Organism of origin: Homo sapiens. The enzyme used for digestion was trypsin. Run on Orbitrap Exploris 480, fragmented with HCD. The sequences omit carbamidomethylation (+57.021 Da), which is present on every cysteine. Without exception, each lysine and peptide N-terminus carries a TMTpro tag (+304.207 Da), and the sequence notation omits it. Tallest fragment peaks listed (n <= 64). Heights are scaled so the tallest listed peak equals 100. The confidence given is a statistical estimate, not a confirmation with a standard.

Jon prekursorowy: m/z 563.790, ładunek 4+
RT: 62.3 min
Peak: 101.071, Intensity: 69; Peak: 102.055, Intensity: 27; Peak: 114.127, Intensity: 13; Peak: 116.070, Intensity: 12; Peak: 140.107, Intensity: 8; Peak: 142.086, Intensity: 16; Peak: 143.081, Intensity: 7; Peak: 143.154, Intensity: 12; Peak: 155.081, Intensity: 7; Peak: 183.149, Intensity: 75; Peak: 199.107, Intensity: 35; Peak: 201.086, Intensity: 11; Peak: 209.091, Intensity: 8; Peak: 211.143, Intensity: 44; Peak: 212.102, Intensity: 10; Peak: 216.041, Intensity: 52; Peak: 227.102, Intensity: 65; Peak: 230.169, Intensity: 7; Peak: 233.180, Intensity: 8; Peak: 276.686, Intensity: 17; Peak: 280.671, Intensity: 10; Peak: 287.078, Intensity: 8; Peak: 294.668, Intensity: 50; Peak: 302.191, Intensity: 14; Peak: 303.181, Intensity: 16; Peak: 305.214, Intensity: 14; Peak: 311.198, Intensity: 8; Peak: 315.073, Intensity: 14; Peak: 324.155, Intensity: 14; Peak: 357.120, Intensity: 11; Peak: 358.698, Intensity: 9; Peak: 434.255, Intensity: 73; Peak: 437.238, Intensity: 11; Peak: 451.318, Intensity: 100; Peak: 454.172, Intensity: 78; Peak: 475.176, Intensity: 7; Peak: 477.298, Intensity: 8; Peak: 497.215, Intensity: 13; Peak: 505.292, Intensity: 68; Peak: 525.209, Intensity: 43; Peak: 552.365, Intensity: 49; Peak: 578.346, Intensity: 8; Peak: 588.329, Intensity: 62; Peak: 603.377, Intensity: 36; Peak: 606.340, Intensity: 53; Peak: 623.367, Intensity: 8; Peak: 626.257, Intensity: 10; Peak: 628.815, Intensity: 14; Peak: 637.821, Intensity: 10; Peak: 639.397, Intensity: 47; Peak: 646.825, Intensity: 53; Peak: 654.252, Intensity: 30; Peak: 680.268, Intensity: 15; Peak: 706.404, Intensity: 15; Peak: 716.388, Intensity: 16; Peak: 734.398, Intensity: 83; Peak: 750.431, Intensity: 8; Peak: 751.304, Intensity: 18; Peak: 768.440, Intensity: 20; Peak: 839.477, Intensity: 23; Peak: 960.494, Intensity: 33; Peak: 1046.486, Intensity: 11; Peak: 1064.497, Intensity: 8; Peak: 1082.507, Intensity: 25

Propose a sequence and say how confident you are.
EATQPEPIY(ph)AESTK
Match confidence: 0.99

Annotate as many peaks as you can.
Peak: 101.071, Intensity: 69 [Imm-Q]; Peak: 102.055, Intensity: 27 [Imm-E]; Peak: 114.127, Intensity: 13 [?]; Peak: 116.070, Intensity: 12 [?]; Peak: 140.107, Intensity: 8 [?]; Peak: 142.086, Intensity: 16 [?]; Peak: 143.081, Intensity: 7 [?]; Peak: 143.154, Intensity: 12 [?]; Peak: 155.081, Intensity: 7 [?]; Peak: 183.149, Intensity: 75 [int. PI-CO]; Peak: 199.107, Intensity: 35 [int. PE-CO]; Peak: 201.086, Intensity: 11 [int. AE]; Peak: 209.091, Intensity: 8 [int. PE-H2O]; Peak: 211.143, Intensity: 44 [int. PI]; Peak: 212.102, Intensity: 10 [?]; Peak: 216.041, Intensity: 52 [Imm-Y(ph)]; Peak: 227.102, Intensity: 65 [int. PE]; Peak: 230.169, Intensity: 7 [?]; Peak: 233.180, Intensity: 8 [?]; Peak: 276.686, Intensity: 17 [y2^2]; Peak: 280.671, Intensity: 10 [?]; Peak: 287.078, Intensity: 8 [int. Y(ph)A-CO]; Peak: 294.668, Intensity: 50 [?]; Peak: 302.191, Intensity: 14 [?]; Peak: 303.181, Intensity: 16 [?]; Peak: 305.214, Intensity: 14 [intact tag]; Peak: 311.198, Intensity: 8 [y3-H2O^2]; Peak: 315.073, Intensity: 14 [int. Y(ph)A]; Peak: 324.155, Intensity: 14 [int. PEP]; Peak: 357.120, Intensity: 11 [int. IY(ph)]; Peak: 358.698, Intensity: 9 [?]; Peak: 434.255, Intensity: 73 [b1]; Peak: 437.238, Intensity: 11 [int. PEPI]; Peak: 451.318, Intensity: 100 [y1]; Peak: 454.172, Intensity: 78 [int. PIY(ph)]; Peak: 475.176, Intensity: 7 [?]; Peak: 477.298, Intensity: 8 [a2]; Peak: 497.215, Intensity: 13 [?]; Peak: 505.292, Intensity: 68 [b2]; Peak: 525.209, Intensity: 43 [int. PIY(ph)A]; Peak: 552.365, Intensity: 49 [y2]; Peak: 578.346, Intensity: 8 [a3]; Peak: 588.329, Intensity: 62 [b3-H2O]; Peak: 603.377, Intensity: 36 [?]; Peak: 606.340, Intensity: 53 [b3]; Peak: 623.367, Intensity: 8 [?]; Peak: 626.257, Intensity: 10 [?]; Peak: 628.815, Intensity: 14 [?]; Peak: 637.821, Intensity: 10 [y8-H2O^2]; Peak: 639.397, Intensity: 47 [y3]; Peak: 646.825, Intensity: 53 [y8^2]; Peak: 654.252, Intensity: 30 [int. PIY(ph)AE]; Peak: 680.268, Intensity: 15 [int. PEPIY(ph)]; Peak: 706.404, Intensity: 15 [a4]; Peak: 716.388, Intensity: 16 [b4-H2O]; Peak: 734.398, Intensity: 83 [b4]; Peak: 750.431, Intensity: 8 [y4-H2O]; Peak: 751.304, Intensity: 18 [int. PEPIY(ph)A]; Peak: 768.440, Intensity: 20 [y4]; Peak: 839.477, Intensity: 23 [y5]; Peak: 960.494, Intensity: 33 [b6]; Peak: 1046.486, Intensity: 11 [?]; Peak: 1064.497, Intensity: 8 [y6-H2O]; Peak: 1082.507, Intensity: 25 [y6]

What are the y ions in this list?
y1, y2, y3, y4, y5, y6 and y8.

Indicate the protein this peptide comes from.
Inactive tyrosine-protein kinase PRAG1 (PRAG1, Q86YV5), residues 405 to 418.

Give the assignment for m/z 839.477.
mz=839.477; ion=y5; description=the last 5 residues (AESTK), charge 1+